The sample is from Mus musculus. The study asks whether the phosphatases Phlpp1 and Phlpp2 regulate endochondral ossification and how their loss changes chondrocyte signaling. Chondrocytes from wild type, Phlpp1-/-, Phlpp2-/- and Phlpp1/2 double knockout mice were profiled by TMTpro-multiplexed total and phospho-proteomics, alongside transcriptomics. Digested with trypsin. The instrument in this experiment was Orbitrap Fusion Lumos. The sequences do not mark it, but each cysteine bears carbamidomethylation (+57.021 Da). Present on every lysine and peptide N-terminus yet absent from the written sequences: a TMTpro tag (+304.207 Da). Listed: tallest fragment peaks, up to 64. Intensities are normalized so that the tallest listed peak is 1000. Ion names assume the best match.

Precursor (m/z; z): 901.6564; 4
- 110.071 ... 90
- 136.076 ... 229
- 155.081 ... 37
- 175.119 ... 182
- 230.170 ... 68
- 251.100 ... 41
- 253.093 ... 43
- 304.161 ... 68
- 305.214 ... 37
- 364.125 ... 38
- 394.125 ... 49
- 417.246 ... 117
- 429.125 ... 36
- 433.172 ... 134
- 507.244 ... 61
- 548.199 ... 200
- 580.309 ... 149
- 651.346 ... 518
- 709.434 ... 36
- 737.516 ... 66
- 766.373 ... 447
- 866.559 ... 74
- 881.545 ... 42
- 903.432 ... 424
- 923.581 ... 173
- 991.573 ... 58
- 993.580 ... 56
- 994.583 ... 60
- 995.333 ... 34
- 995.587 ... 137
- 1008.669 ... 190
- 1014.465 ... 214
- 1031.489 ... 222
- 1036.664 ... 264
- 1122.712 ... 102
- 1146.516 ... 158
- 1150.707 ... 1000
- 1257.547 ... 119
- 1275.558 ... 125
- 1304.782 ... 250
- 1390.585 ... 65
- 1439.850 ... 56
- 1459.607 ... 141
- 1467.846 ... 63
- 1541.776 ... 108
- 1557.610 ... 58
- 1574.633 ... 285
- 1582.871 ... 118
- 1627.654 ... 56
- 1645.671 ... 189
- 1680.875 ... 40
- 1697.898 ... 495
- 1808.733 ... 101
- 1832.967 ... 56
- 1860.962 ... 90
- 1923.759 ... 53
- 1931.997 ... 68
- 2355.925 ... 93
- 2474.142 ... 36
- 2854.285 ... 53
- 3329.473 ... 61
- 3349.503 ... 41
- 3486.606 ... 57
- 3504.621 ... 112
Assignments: 175.119 y_1 +R, 304.161 y_2 +E, 417.246 y_3 +L, 580.309 y_4 +Y, 651.346 y_5 +A, 766.373 y_6 +D, 903.432 y_7 +H, 1031.489 y_8 +Q, 1146.516 y_9 +D, 1275.558 y_10 +E, 1390.585 y_11 +D, 737.516 b_1 +K, 866.559 b_2 +E, 923.581 b_3 +G, 1036.664 b_4 +I, 1150.707 b_5 +N, 1304.782 b_7 +PG, 1467.846 b_8 +Y, 1582.871 b_9 +D, 1697.898 b_10 +D, 1860.962 b_11 +Y, 1931.997 b_12 +A, 1014.465 y_8-NH3, 507.244 y_8-H2O(2+), 1257.547 y_10-H2O, 1459.607 y_12-H3PO4, 1574.633 y_13-H3PO4, 1645.671 y_14-H3PO4, 1808.733 y_15-H3PO4, 1923.759 y_16-H3PO4, 2355.925 y_20-H3PO4, 1680.875 b_10-NH3, 1008.669 a_4, 1122.712 a_5, 1439.850 a_8, 1832.967 a_11, 155.081 internal-PG, 253.093 internal-HD, 394.125 internal-YDD, 433.172 internal-PGYD, 548.199 internal-PGYDD, 110.071 immonium H, 136.076 immonium Y, 305.214 cleaved tag
Peptide call: KEGINPGYDDYADS(ph)DEDQHDAYLER (0.99)
Modifications: phosphorylation on S14
Calculated mass: 3602.5972 Da
Precursor mass error: -0.2 ppm
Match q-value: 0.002
Source protein: FACT complex subunit SSRP1 (Ssrp1, Q08943)
Residues: 431-455
Protein's organism: Mus musculus
Precursor neutral mass: 3602.596 Da
Termini: one end was not made by the enzyme
Order not shown by the fragments: P6-G7, D13-S14